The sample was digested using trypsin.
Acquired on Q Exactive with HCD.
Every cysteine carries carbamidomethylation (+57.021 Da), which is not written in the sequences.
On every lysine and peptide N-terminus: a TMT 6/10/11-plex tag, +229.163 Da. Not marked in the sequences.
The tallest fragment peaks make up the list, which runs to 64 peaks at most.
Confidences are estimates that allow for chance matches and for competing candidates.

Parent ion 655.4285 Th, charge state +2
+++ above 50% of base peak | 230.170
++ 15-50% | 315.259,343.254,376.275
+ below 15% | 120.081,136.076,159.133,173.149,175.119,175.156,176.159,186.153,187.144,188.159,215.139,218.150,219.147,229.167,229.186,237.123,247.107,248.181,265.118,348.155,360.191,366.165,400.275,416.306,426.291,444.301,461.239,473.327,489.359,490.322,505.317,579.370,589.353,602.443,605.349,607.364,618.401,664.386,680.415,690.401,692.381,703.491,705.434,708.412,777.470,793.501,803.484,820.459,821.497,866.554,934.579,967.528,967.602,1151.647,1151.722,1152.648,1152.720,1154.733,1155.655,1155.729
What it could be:
1. ITYTLIK, 0.98
Mods: only the fixed ones; Calculated monoisotopic mass: 1308.8423 Da; Error: +0.1 ppm; Cleavages seen: 6 of 6; Order taken from the database: none
What each peak is: 136.076 is imm Y | 187.144 is TL-CO internal | 215.139 is TL internal | 230.170 is cleaved tag | 237.123 is TY-CO internal | 247.107 is TY-H2O internal | 265.118 is TY internal | 315.259 is a1 | 343.254 is b1 | 348.155 is TYT-H2O internal | 366.165 is TYT internal | 376.275 is y1 | 416.306 is a2 | 426.291 is b2-H2O | 444.301 is b2 | 489.359 is y2 | 579.370 is a3 | 589.353 is b3-H2O | 602.443 is y3 | 607.364 is b3 | 680.415 is a4 | 690.401 is b4-H2O | 703.491 is y4 | 708.412 is b4 | 793.501 is a5 | 803.484 is b5-H2O | 821.497 is b5 | 866.554 is y5 | 934.579 is b6 | 967.602 is y6